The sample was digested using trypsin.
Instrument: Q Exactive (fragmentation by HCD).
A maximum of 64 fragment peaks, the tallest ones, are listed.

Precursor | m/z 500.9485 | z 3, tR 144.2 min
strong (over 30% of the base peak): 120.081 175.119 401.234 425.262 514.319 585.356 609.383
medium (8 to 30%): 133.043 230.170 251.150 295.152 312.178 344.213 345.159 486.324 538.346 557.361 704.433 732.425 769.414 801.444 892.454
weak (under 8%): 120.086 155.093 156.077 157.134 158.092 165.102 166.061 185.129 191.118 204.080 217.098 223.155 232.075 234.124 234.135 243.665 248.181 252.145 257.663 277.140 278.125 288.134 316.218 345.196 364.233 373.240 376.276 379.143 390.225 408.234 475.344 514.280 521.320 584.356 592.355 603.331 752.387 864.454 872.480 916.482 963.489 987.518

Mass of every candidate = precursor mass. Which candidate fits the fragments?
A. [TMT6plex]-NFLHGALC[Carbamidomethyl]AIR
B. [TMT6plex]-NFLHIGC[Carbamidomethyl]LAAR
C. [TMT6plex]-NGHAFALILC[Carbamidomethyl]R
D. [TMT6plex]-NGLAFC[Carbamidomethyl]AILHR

Answer: D

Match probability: 99%
Ion assignments: 585.36 is b4, 514.32 is b3, 120.08 is imm(F), 401.23 is b2, 609.38 is y5, 175.12 is y1, 425.26 is y3, 486.32 is a3, 769.41 is y6, 538.35 is y4, 732.43 is b5, 230.17 is intact tag, 133.04 is imm(C(cam)), 312.18 is y2, 295.15 is y2-NH3, 557.36 is a4, 344.21 is b1, 345.16 is internal C[Carbamidomethyl]AI, 251.15 is internal LH, 704.43 is a5, 892.45 is b6, 232.08 is internal C[Carbamidomethyl]A, 916.48 is y7, 204.08 is internal C[Carbamidomethyl]A-CO, 408.23 is y3-NH3, 963.49 is b7, 373.24 is a2, 592.36 is y5-NH3, 379.14 is internal AFC[Carbamidomethyl], 316.22 is a1, 158.09 is y1-NH3, 223.16 is internal LH-CO, 752.39 is y6-NH3, 521.32 is y4-NH3, 864.45 is a6, 185.13 is internal LA, 987.52 is y8, 157.13 is internal LA-CO, 364.23 is internal ILH